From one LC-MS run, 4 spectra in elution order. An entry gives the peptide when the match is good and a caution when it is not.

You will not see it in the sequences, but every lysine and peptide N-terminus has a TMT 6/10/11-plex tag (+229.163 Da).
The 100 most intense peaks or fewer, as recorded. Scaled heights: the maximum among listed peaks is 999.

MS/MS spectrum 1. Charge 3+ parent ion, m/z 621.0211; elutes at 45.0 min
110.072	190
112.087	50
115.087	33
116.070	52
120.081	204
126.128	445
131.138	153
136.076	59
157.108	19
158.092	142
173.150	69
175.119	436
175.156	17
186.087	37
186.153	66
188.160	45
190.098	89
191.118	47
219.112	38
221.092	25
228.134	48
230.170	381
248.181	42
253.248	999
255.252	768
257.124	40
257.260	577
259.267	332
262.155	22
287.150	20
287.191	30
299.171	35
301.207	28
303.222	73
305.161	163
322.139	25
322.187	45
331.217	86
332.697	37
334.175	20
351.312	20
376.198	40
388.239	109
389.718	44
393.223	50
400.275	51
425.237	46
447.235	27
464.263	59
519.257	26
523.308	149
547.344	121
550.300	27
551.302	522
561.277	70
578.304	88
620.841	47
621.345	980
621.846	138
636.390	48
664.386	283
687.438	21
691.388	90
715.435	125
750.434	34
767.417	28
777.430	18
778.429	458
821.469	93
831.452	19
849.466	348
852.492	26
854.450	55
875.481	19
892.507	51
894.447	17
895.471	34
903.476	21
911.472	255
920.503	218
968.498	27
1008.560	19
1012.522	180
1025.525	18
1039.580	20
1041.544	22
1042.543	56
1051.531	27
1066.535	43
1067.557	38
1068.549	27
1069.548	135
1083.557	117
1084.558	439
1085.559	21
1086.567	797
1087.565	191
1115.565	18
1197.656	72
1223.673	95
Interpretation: AVFPAHLQGELGHVR picked at isotope +1
Confidence: 0.70
Not ruled out: n/a
Ions assigned:
175.119	y1 +R
767.417	y7
895.471	y8 +Q
1008.560	y9 +L
301.207	b1 +A
400.275	b2 +V
547.344	b3 +F
715.435	b5 +PA
852.492	b6 +H
157.108	y1-H2O
158.092	y1-NH3
687.438	a5
110.072	H immonium
112.087	R-NH3 immonium
120.081	F immonium
230.170	whole tag
126.128	reporter ion
131.138	reporter ion

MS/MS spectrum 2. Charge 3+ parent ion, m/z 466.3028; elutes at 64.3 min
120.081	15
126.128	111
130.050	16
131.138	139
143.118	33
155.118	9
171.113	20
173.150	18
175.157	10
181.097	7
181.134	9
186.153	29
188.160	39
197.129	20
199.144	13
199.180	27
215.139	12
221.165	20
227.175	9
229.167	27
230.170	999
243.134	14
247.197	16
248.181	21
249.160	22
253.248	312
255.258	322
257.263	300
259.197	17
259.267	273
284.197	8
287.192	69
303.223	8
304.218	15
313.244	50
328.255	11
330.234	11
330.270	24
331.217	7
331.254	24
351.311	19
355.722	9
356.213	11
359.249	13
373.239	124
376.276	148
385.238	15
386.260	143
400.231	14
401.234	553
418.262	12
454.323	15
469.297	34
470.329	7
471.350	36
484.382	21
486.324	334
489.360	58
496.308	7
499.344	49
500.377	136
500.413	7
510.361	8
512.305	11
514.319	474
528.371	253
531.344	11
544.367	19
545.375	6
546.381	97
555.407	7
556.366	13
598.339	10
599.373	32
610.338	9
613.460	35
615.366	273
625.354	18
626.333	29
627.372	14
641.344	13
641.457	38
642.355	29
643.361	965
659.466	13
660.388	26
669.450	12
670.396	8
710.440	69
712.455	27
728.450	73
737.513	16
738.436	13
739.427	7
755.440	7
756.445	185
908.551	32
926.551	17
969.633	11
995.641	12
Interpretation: unknown

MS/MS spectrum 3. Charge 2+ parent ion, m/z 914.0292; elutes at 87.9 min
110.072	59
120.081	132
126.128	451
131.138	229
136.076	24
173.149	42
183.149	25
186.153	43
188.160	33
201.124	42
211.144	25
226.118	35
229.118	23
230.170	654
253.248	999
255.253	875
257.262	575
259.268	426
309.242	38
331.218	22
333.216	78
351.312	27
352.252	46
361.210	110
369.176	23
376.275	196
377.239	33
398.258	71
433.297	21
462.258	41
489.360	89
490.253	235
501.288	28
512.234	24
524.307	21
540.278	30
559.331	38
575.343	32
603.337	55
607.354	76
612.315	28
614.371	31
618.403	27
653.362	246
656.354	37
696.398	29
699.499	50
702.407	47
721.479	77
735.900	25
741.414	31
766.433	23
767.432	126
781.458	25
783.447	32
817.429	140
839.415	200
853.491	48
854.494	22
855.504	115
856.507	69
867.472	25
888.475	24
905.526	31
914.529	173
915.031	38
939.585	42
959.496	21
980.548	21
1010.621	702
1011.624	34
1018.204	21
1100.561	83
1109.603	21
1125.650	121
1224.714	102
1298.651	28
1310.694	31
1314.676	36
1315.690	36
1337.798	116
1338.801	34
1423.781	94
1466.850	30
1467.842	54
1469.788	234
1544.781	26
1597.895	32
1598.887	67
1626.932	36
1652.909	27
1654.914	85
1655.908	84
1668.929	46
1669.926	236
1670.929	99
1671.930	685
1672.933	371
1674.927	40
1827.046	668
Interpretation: not identified

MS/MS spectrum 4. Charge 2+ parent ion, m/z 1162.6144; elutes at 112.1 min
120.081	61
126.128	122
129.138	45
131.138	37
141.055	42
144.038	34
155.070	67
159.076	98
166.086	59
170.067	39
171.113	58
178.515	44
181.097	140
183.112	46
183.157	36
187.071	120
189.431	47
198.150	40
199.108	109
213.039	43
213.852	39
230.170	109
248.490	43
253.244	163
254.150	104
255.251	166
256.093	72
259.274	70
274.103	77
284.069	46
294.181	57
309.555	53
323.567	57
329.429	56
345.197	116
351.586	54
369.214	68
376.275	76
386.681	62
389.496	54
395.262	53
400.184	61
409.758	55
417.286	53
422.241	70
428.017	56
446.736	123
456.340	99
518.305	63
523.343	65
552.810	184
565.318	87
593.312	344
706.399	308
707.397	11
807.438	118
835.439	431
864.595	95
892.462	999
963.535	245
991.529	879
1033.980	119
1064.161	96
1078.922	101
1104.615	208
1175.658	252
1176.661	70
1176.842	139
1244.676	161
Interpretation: DTFLEGVLASLPTLGAGESAF
Confidence: 0.90
Not ruled out: n/a
Elemental formula: C103[13C]4H167N22[15N]O34; Calculated monoisotopic mass: 2323.2150 Da; Termini: one end was not made by the enzyme
Ions assigned:
166.086	y1 +F
345.197	b1 +D
593.312	b3 +TF
706.399	b4 +L
835.439	b5 +E
892.462	b6 +G
991.529	b7 +V
1104.615	b8 +L
1175.658	b9 +A
1244.676	b10-H2O
565.318	a3
963.535	a7
159.076	int AS
171.113	int LG
181.097	int PT-H2O
187.071	int EG
199.108	int PT
256.093	int GES-H2O
274.103	int GES
369.214	int ASLP
120.081	F immonium
230.170	whole tag
126.128	reporter ion
129.138	reporter ion
131.138	reporter ion
707.397	b4 13C
1176.661	b9 13C

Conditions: Sample source (organism): Lathyrus oleraceus subsp. oleraceus. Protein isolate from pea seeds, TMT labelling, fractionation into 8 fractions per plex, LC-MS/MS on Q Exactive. Recorded for this sample: material: seed protein isolate. Proteins were subjected to digestion with trypsin. Instrument: Q Exactive.